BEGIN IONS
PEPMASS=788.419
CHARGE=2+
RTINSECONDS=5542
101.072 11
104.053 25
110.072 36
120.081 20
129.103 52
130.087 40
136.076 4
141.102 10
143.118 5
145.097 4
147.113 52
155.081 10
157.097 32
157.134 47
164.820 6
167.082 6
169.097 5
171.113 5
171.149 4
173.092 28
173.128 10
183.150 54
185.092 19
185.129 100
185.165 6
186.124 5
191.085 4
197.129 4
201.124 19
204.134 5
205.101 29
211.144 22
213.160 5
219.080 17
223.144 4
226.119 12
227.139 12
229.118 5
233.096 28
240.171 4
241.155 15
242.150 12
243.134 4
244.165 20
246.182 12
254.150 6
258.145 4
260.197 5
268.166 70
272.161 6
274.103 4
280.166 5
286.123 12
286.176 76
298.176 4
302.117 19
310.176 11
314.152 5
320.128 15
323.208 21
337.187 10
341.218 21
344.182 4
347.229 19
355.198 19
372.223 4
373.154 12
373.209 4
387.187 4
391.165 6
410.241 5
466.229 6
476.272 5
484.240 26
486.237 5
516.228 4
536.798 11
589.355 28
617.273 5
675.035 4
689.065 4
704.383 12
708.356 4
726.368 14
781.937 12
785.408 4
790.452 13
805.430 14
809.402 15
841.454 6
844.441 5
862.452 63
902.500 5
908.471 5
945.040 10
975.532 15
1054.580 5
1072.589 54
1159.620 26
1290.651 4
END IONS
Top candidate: LATMSPIGTDLETVK
Confidence in the match: confident
Modified residues: none | Matched intensity: 73% | Cleavages seen: 13 of 14 | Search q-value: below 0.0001 | Taxon: Mus musculus | Observed mass: 1574.823 Da | Residues whose order the peaks leave open: L1-A2
Peak identities: 185.129 b2; 286.176 b3; 268.166 b3-18; 862.452 y8; 183.150 int(PI-28); 1072.589 y10; 147.113 y1; 129.103 y1-18; 157.134 a2; 130.087 y1-17; 157.097 int(SP-28); 205.101 int(TM-28); 589.355 y5; 173.092 int(AT); 233.096 int(TM); 484.240 int(PIGTD); 1159.620 y11; 104.053 imm M; 211.144 int(PI); 201.124 int(TV); 355.198 int(SPIG); 185.092 int(SP); 302.117 int(TMS-18); 347.229 y3; 219.080 int(MS); 975.532 y9; 320.128 int(TMS); 805.430 y7; 246.182 y2; 704.383 y6; 536.798 y10^2; 173.128 int(TV-28); 155.081 int(AT-18); 167.082 int(SP-18); 254.150 int(IGT-18); 272.161 int(IGT); 391.165 int(ATMS); 476.272 y4; 486.237 b5-18; 280.166 int(SPI-18); 1054.580 y10-18; 229.118 int(DL); 171.113 int(IG); 143.118 int(IG-28); 844.441 y8-18; 298.176 int(SPI); 1290.651 y12; 191.085 int(MS-28); 243.134 int(LE); 145.097 int(AT-28); 274.103 int(GTD); 344.182 int(LET); 387.187 int(IGTD)

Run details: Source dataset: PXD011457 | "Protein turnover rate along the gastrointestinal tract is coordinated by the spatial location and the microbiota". Sampled organism(s): Mus musculus. Recorded for this sample: fraction: SAX fraction pH 11. Digestion of the proteins employed trypsin. Fragmentation | HCD.